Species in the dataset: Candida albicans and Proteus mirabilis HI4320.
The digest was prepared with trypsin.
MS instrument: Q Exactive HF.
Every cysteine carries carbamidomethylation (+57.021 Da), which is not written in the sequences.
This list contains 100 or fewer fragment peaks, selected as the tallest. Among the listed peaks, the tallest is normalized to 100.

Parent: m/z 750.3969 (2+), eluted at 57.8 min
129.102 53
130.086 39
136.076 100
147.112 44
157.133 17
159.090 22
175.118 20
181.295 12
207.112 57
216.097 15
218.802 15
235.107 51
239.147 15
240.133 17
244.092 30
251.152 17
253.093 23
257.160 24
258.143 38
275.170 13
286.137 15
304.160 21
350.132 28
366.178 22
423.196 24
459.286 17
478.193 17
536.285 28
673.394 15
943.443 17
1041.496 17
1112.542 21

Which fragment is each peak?
136.076: imm(Y)
207.112: a2
129.102: y1-18
235.107: b2
147.112: y1
130.086: y1-17
258.143: y2-17
244.092: internal DQ
350.132: b3
423.196: internal HDVA
257.160: y2-18
253.093: internal HD
366.178: internal IHD
1112.542: b10
1041.496: b9
251.152: internal IH
478.193: b4
459.286: y4
286.137: internal DVA
216.097: internal DQ-28
673.394: y6
275.170: y2

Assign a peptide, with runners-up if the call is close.
AYDQVIHDVAIQK, almost certain

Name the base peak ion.
m/z 136.076 represents imm(Y), namely the immonium ion of tyrosine.

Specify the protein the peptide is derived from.
1-deoxy-D-xylulose-5-phosphate synthase (dxs, B4EU31, Proteus mirabilis), residues 399 to 411.

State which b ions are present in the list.
b2, b3, b4, b9 and b10.